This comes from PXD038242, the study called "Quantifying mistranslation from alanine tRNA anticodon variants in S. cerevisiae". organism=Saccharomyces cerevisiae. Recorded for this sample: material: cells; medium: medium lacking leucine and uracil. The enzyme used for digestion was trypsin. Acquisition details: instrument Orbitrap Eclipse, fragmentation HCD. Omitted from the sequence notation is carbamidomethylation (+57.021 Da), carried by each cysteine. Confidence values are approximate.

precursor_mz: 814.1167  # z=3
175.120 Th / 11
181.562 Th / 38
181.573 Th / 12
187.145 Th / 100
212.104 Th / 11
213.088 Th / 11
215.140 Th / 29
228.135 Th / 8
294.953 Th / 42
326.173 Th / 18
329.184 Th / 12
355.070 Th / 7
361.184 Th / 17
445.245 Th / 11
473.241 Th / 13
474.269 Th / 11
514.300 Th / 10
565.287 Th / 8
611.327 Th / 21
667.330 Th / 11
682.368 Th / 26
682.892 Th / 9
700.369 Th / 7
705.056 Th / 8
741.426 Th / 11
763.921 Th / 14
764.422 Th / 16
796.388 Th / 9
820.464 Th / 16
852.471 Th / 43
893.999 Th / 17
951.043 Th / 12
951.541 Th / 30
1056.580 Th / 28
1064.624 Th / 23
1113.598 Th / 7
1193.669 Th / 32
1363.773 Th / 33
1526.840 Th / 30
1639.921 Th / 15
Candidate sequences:
1. TLNPDLFLYK[Acetyl]ELVK[Acetyl]AHLGER (confidence 90%)
PTMs: acetylation on K10 and acetylation on K14 | Theoretical neutral mass: 2439.3162 Da | Share of listed intensity explained: 76% | Backbone bonds with an ion: 15 of 19 | Order not shown by the fragments: T1-L2, P4-L6, G18-E19
Fragment assignments:
  175.120 y1 +R
  361.184 y3 +GE
  474.269 y4 +L
  611.327 y5 +H
  682.368 y6 +A
  852.471 y7 +K[Acetyl]
  951.541 y8 +V
  1064.624 y9 +L
  1193.669 y10 +E
  1363.773 y11 +K[Acetyl]
  1526.840 y12 +Y
  763.921 y12++
  1639.921 y13 +L
  820.464 y13++
  893.999 y14++ +F
  1056.580 y17++ +PDL
  1113.598 y18++ +N
  215.140 b2 +TL
  329.184 b3 +N
  187.145 a2
  212.104 NP internal
  213.088 PD internal
  228.135 LN internal
  326.173 PDL internal
  473.241 PDLF internal
  764.422 y12++ M+1